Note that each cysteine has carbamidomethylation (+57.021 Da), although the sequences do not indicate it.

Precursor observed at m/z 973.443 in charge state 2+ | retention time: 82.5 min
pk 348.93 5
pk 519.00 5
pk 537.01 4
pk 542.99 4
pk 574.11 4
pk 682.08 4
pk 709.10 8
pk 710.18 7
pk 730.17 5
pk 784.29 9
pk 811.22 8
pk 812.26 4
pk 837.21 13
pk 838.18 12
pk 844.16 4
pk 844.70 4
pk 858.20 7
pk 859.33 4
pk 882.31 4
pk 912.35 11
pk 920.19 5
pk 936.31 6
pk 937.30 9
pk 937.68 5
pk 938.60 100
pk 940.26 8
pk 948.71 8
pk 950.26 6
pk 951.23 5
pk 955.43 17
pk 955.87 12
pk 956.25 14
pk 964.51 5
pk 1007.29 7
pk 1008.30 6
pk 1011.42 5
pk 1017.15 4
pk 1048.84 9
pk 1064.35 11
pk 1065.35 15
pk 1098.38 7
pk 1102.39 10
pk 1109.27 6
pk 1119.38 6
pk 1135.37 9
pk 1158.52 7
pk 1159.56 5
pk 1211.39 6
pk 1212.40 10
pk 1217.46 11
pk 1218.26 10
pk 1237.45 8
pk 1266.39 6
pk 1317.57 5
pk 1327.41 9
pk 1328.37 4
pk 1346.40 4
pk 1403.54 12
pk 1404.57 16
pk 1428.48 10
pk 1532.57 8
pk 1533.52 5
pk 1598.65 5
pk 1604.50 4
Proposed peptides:
1. DNLAEWDYGAYEGITTK	very likely, 90%
Mods: none; Theoretical neutral mass: 1944.8741 Da; Backbone bonds with an ion: 7 of 16; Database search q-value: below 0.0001; Source protein: Phosphoglycerate mutase (A4A59_17290, A0A154IJM7); Neutral mass: 1944.871 Da; Stretches of unproven order: D1-A4, Y11-K17
Fragment matches: y7 811.22 | y7 M+1 812.26 | b7 844.16 | y8 882.31 | precursor-H2O++ 964.51 | b8 1007.29 | b8 M+1 1008.30 | b9 1064.35 | y10 1102.39 | b10 1135.37 | y11 1217.46 | y11 M+1 1218.26 | y12 1403.54 | y13 1532.57 | y13 M+1 1533.52

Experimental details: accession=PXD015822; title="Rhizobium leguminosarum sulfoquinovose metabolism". The origin of the sample is Rhizobium cf. leguminosarum. Experimental condition: material: whole cell lysate; treatment: sulfoquinovose. Peptides were generated by digestion with trypsin. Instrument used: LTQ Orbitrap Elite. Fragmentation used: CID. Fragment masses are of low resolution, good to about 0.5 m/z.